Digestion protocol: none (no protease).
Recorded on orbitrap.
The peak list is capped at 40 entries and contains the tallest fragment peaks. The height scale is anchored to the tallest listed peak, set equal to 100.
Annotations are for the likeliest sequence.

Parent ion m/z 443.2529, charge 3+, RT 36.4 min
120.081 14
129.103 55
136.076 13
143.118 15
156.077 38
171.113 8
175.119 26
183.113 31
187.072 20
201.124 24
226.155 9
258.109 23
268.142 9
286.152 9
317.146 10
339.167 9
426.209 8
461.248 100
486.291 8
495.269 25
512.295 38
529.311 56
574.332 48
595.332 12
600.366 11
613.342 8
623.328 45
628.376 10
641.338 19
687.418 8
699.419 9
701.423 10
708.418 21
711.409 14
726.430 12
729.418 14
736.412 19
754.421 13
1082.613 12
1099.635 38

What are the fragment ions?
143.118 → internal-IG-CO
171.113 → internal-IG
175.119 → y1
201.124 → a2
286.152 → y2-NH3
339.167 → b3-H2O
461.248 → y4
486.291 → y8++
495.269 → b4-H2O
512.295 → internal-VQRQ
574.332 → y5
613.342 → a5
623.328 → b5-H2O
641.338 → b5
687.418 → y6
726.430 → a6
736.412 → b6-H2O
754.421 → b6
1082.613 → y9-NH3
1099.635 → y9

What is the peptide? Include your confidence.
EVQRQLIGTQR
Estimated confidence: 0.99
Other possibilities: n/a

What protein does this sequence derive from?
Microtubule-actin cross-linking factor 1, isoforms 1/2/3/4/5 (MACF1, Q9UPN3), residues 2109 to 2119.

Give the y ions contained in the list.
y1, y4, y5, y6, y8 and y9.